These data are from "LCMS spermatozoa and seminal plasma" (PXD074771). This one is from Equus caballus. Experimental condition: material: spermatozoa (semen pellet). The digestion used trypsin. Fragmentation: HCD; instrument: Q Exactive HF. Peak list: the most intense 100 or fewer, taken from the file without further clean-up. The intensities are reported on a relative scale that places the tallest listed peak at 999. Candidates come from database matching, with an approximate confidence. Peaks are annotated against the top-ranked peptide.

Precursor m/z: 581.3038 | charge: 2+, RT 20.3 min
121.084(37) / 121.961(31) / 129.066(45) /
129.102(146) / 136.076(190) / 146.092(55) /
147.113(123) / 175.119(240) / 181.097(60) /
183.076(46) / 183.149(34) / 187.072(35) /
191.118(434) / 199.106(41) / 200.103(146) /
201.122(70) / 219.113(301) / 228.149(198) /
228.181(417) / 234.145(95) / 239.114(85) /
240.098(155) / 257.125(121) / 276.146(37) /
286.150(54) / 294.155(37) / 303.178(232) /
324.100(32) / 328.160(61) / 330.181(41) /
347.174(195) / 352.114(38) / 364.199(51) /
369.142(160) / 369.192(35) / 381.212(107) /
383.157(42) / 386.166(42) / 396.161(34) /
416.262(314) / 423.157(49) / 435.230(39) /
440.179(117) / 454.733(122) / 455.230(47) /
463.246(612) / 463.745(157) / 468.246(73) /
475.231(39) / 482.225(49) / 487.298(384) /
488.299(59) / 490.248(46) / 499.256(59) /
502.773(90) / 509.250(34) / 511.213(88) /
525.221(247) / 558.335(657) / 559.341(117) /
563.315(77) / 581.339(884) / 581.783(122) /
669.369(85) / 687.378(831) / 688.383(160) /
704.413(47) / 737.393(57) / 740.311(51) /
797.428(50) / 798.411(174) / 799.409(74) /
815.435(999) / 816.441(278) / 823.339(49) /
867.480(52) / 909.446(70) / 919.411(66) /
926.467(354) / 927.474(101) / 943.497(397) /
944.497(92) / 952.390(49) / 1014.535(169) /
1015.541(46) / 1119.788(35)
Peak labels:
175.119  y1
303.178  y2
416.262  y3
487.298  y4
558.335  y5
687.378  y6
815.435  y7
943.497  y8
1014.535  y9
219.113  b2
347.174  b3
475.231  b4
286.150  y2-NH3
669.369  y6-H2O
797.428  y7-H2O
798.411  y7-NH3
926.467  y8-NH3
463.246  y8-H2O^2
499.256  y9-NH3^2
191.118  a2
200.103  internal-AQ
257.125  internal-QQ
328.160  internal-AQQ
386.166  internal-QQE
463.745  y8-H2O^2 M+1
488.299  y4 M+1
559.341  y5 M+1
688.383  y6 M+1
799.409  y7-NH3 M+1
816.441  y7 M+1
927.474  y8-NH3 M+1
944.497  y8 M+1
1015.541  y9 M+1
Call: FAQQEAALQR
P(correct): 99%
Could also be: nothing close
Error: -0.7 ppm
Intensity explained: 61%
Backbone bonds with an ion: 9 of 9
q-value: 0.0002
Source protein: Hormone-sensitive lipase (LIPE, A0A5F5PSX1)
Location: 121-130
Order not fixed by the main ion series: none